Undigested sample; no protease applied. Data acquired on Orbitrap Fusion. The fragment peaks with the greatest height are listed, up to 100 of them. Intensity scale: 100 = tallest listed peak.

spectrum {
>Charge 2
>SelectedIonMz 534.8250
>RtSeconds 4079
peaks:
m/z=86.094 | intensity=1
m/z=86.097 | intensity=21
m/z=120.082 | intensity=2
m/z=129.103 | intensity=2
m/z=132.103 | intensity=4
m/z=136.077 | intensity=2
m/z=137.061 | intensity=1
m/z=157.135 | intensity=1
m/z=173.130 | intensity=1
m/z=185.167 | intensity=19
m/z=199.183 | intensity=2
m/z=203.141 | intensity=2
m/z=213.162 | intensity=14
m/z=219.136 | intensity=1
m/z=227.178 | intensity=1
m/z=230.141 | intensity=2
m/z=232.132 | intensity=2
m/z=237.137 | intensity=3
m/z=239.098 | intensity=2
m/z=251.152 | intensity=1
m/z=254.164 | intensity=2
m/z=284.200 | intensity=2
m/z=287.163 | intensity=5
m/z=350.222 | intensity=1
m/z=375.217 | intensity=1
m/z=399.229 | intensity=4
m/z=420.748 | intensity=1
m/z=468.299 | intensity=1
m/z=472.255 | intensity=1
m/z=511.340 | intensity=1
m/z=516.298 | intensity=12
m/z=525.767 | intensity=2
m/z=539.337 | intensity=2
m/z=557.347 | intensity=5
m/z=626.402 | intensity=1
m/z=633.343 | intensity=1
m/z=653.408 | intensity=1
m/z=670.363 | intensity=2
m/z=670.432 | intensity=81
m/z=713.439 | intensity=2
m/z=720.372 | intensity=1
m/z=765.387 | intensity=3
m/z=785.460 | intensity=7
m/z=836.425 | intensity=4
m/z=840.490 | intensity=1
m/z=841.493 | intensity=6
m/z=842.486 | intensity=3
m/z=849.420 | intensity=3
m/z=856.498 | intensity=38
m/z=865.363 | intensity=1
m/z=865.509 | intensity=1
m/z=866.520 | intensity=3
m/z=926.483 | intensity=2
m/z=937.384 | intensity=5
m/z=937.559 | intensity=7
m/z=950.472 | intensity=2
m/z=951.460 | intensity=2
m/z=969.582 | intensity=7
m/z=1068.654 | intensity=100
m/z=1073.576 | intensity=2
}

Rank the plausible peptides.
  VLADPRLTAL, 99%

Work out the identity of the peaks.
86.097 immonium L/I
132.103 y1
185.167 a2
203.141 y2
213.162 b2
254.164 internal-PR
284.200 b3
399.229 b4
468.299 internal-PRLT
539.337 internal-PRLTA
653.408 y6-NH3
670.432 y6
785.460 y7
856.498 y8
866.520 b8
937.559 b9
969.582 y9
1068.654 precursor

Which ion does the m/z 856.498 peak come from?
The ion y8 gives the peak at m/z 856.498; it corresponds to the last 8 residues (ADPRLTAL), charge 1+.